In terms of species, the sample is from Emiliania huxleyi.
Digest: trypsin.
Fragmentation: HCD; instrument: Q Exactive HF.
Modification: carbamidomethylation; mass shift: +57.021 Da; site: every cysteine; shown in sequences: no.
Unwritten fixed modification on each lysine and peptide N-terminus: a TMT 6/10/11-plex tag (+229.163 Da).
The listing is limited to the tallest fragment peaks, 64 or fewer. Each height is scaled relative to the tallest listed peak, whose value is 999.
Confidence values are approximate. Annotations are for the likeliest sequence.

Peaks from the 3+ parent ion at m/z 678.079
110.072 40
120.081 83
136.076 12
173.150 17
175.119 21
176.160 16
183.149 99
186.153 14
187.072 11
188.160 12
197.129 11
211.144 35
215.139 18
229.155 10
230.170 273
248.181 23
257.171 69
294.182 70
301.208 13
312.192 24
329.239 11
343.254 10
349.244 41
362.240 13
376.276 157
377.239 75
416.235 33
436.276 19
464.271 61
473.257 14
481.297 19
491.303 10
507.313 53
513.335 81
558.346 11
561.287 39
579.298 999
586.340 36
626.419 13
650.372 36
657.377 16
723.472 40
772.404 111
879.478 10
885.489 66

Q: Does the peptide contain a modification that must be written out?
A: Modifications to report: none.

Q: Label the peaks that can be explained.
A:
376.276,y1 +K
513.335,y2 +H
257.171,y2 2+
626.419,y3 +I
723.472,y4 +P
362.240,y4 2+
301.208,b1 +A
416.235,b2 +D
473.257,b3 +G
586.340,b4 +L
657.377,b5 +A
772.404,b6 +D
885.489,b7 +L
558.346,a4
294.182,PIT-H2O internal
312.192,PIT internal
110.072,H immonium
230.170,intact tag

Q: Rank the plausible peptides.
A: {"ADGLADLPITLPIHK": "very strong, 99%"}

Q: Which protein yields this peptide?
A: NADH dehydrogenase subunit 11 (EHUX00137_LOCUS4732, A0A7S3RMI8), residues 45 to 59; number of other genes with the same peptide: 2.